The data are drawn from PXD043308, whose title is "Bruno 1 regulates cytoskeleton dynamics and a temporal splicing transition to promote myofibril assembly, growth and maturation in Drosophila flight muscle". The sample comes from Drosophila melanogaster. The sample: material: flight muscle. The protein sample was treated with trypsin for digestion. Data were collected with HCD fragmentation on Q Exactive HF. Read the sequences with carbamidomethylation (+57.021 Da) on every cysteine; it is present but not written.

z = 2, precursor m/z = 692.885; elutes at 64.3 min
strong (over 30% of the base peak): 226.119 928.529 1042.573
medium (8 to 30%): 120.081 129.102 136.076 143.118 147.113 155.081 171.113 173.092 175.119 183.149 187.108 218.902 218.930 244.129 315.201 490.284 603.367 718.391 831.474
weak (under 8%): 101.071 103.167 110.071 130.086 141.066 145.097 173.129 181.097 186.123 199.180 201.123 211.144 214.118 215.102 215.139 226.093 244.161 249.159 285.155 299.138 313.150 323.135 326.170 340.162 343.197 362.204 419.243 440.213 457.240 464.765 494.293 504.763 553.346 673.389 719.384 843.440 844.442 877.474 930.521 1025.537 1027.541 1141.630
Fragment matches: 175.119: y(1); 419.243: y(3); 490.284: y(4); 603.367: y(5); 718.391: y(6); 831.474: y(7); 928.529: y(8); 464.765: y(8) 2+; 1042.573: y(9); 1141.630: y(10); 173.092: b(2); 244.129: b(3); 343.197: b(4); 457.240: b(5); 1025.537: y(9)-NH3; 155.081: b(2)-H2O; 226.119: b(3)-H2O; 440.213: b(5)-NH3; 877.474: b(9)-H2O; 145.097: a(2); 315.201: a(4); 143.118: int(AV-CO); 171.113: int(AV); 183.149: int(PI-CO); 186.123: int(VN-CO); 211.144: int(PI); 214.118: int(VN); 285.155: int(AVN); 326.170: int(PID)
Potential peptides:
1. ATAVNPIDLAMLR - 99%
Mods: none; Calculated monoisotopic mass: 1383.7544 Da; Share of listed intensity explained: 69%; Cleavages seen: 10 of 12; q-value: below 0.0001; Source protein: NAD(P)H oxidoreductase RTN4IP1, mitochondrial (Rtn4ip1, Q8IPZ3); Location: 89-101; Species: Drosophila melanogaster; Order not shown by the fragments: A1-T2, M11-L12